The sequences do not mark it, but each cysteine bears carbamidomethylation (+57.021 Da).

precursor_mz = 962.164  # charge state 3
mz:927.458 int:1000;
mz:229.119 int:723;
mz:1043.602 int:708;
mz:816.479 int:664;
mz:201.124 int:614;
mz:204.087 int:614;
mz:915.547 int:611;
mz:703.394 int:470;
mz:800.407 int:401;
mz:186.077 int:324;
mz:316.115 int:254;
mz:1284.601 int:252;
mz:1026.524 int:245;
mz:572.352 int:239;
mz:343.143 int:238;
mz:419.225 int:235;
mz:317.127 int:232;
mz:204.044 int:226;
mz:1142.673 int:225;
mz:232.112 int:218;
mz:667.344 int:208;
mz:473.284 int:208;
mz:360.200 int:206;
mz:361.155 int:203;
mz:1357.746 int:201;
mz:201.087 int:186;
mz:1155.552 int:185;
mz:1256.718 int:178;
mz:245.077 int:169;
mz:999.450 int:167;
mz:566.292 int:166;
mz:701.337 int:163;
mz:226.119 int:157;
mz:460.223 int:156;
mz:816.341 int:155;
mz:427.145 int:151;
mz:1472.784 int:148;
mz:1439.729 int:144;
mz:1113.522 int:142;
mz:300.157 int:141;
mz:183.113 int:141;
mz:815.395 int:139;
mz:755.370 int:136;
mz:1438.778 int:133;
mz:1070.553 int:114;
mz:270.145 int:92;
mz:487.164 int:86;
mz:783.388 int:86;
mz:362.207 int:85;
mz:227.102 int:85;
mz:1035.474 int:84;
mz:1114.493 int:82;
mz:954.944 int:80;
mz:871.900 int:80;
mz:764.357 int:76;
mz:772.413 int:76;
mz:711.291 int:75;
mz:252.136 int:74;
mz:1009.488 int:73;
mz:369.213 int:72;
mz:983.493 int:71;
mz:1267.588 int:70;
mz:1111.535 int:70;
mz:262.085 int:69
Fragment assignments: 360.200 y(4), 473.284 y(5), 572.352 y(6), 703.394 y(7), 816.479 y(8), 915.547 y(9), 1043.602 y(10), 1142.673 y(11), 1256.718 y(12), 1357.746 y(13), 1472.784 y(14), 204.044 b(1), 317.127 b(2), 701.337 b(5), 800.407 b(6), 1155.552 b(9), 1284.601 b(10), 764.357 b(12)++, 871.900 b(14)++, 783.388 b(6)-NH3, 1009.488 b(8)-NH3, 772.413 a(6), 201.124 int. LD-CO, 227.102 int. PE, 229.119 int. LD
Best candidate: (+43.01)-CLLDRVPEEEKDTNVQVLMVLGAGR (0.90)
Modifications: carbamylation on the N-terminus; Monoisotopic mass: 2883.4583 Da; Explained intensity: 51%; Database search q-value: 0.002; Source protein: Protein arginine N-methyltransferase 5 (PRMT5, O14744); Position in protein: 344-368; Protein's organism: Homo sapiens; Measured neutral mass: 2883.470 Da; Residues whose order the peaks leave open: L3-R5, P7-E9, G22-R25

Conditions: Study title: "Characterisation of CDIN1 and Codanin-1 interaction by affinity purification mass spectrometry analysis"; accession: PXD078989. The biological source of the sample is Homo sapiens. The sample: strain: HUDEP-2. The protease used was trypsin. How were the spectra acquired? On Q Exactive, using HCD.